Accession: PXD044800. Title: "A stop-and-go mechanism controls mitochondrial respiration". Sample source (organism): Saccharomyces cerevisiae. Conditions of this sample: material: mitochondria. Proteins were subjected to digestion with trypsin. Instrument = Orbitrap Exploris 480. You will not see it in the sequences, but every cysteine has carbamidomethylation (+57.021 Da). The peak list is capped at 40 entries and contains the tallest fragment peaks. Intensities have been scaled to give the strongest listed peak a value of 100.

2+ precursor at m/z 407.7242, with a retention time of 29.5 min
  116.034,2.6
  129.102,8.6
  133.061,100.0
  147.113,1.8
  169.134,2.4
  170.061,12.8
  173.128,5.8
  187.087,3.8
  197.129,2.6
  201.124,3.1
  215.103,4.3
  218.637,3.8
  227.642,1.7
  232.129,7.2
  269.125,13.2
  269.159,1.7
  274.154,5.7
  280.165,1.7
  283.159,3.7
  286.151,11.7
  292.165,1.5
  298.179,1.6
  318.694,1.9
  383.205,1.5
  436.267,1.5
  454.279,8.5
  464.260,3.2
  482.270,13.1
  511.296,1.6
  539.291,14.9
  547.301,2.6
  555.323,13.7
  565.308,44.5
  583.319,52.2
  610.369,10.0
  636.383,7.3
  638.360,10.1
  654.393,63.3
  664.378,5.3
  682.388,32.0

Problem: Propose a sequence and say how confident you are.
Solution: ERPVTVN - 0.98

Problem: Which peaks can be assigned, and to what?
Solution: y_1-NH3 (116.034), y_1 (133.061), int(PV-CO) (169.134), int(VT-CO) (173.128), int(PV) (197.129), int(VT) (201.124), y_2-NH3 (215.103), y_2 (232.129), b_2-NH3 (269.125), int(PVT-H2O) (280.165), b_5-H2O²⁺ (283.159), b_2 (286.151), b_5²⁺ (292.165), int(PVT) (298.179), b_3 (383.205), a_4 (454.279), b_4-H2O (464.260), b_4 (482.270), a_5 (555.323), b_5-H2O (565.308), b_5 (583.319), a_6 (654.393), b_6-H2O (664.378), b_6 (682.388)

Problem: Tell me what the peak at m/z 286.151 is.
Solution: The ion b_2 accounts for m/z 286.151: the first 2 residues (ER), charge 1+.